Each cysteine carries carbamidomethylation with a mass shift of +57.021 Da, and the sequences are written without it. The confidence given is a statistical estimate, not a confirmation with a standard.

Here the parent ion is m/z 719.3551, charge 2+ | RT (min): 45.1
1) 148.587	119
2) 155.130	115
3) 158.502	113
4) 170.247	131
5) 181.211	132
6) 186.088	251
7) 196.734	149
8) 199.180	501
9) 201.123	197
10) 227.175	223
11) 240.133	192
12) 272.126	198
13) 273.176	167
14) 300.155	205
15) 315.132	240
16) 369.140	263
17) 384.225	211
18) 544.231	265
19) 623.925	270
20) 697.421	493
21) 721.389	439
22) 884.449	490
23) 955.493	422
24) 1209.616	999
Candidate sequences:
#1 [-17.0265]-QKNEAYFADLGAK 0.90
Modified residues: cyclisation to pyroglutamate on the N-terminus; Elemental formula: C65H96N16O21; Monoisotopic mass: 1436.6936 Da; Mass error: +1.4 ppm; Backbone bonds with an ion: 4 of 12; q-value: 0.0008; From protein: Age3p (AGE3, A0A1D8PCP6); Protein positions: 164-176; Species: Candida albicans; Precursor neutral mass: 1436.696 Da; Stretches of unproven order: Q1-K2, N3-E4, F7-K13
Marked peaks: 201.123 y2-NH3; 240.133 b2; 300.155 ADL internal; 315.132 NEA internal; 721.389 y7; 884.449 y8; 955.493 y9

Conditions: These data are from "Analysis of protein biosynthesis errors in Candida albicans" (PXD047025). The sample analysed here came from Candida albicans. The sample: strain: T0; genotype: wild type; material: cells; medium: YPD; time: exponential phase (OD 1.0-1.5). Digestion enzyme: trypsin. Recorded on Q Exactive.